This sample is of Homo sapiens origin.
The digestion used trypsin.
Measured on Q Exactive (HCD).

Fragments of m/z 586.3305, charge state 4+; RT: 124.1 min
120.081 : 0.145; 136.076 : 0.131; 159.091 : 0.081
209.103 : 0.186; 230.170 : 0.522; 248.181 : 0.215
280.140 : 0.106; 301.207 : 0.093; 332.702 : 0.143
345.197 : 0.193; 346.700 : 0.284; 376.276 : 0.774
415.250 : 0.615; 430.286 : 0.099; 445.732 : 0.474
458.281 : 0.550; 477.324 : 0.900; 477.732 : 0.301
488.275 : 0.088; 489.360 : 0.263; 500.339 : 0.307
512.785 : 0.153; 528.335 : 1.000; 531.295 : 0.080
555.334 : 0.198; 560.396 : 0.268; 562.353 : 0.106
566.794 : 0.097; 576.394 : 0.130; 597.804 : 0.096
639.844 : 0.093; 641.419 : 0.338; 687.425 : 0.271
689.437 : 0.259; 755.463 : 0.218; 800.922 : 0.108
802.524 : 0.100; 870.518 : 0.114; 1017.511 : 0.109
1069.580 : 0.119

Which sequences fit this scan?
(tmt)-ANLLNNEAHAITM(ox)QVTK(tmt) (99%)

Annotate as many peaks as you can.
y1 +K(tmt) (376.276); y2 +T (477.324); y3 +V (576.394); b1 +(tmt)-A (301.207); b2 +N (415.250); b3 +L (528.335); b4 +L (641.419); b5 +N (755.463); b8 +NEA (1069.580); y4-NH3 (687.425); a3 (500.339); int AH (209.103); int AHA (280.140); intact tag (230.170)

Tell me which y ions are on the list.
y1, y2 and y3.

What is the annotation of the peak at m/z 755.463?
The peak at m/z 755.463 comes from b5, that is, the first 5 residues (ANLLN), charge 1+.

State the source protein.
ATP-dependent DNA helicase Q1 (RECQL, P46063), residues 576 to 592.

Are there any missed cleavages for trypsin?
No site was missed.